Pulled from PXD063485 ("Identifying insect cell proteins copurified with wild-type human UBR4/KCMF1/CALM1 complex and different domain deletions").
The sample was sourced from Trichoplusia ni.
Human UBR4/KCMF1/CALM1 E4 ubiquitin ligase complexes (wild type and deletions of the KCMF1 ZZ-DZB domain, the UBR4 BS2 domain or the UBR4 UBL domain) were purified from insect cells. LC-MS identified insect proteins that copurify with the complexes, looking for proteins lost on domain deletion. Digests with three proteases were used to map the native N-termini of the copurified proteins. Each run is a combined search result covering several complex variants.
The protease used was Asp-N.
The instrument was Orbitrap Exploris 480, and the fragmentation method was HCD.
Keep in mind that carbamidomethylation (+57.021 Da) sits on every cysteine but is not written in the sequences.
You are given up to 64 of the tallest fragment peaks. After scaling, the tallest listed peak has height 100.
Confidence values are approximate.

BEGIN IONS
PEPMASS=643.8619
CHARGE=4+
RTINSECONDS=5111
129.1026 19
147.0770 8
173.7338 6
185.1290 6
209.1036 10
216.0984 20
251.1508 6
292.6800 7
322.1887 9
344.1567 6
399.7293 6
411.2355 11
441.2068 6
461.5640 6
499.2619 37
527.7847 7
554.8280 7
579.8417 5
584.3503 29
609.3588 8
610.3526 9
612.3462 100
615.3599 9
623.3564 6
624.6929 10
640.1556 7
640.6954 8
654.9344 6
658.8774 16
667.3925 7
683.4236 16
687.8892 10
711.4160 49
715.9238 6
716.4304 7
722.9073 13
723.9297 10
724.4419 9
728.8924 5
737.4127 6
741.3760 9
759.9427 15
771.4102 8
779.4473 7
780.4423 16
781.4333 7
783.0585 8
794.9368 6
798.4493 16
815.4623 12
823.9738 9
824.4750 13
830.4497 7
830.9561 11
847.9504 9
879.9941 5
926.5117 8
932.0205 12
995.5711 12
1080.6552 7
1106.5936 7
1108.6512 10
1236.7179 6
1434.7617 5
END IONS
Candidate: DRINIVSQQSTARPGAIIQLHAIA
Posterior probability: 0.90
Modified residues: none | Elemental formula: C111H190N36O34 | Calculated mass: 2571.4245 Da | Matched intensity: 56% | Bonds covered: 9 of 23 | Source protein: DmX-like protein 2 isoform X1 (LOC113503468, A0A7E5WLM7) | Protein positions: 839-862 | Order not shown by the fragments: D1-N4, T11-A16, I17-L20, H21-A24
Peak assignments:
mz,ion
411.2355,y4
716.4304,y14^2+
759.9427,y15^2+
823.9738,y16^2+
499.2619,b4
612.3462,b5
711.4160,b6
798.4493,b7
399.7293,b7^2+
926.5117,b8
527.7847,b9^2+
847.9504,b16^2+
185.1290,y2-H2O
815.4623,y16-NH3^2+
780.4423,b7-H2O
781.4333,b7-NH3
584.3503,a5
683.4236,a6
209.1036,internal HA
216.0984,internal SQ
251.1508,internal LH
322.1887,internal LHA
344.1567,internal SQQ
824.4750,y16^2+ isotope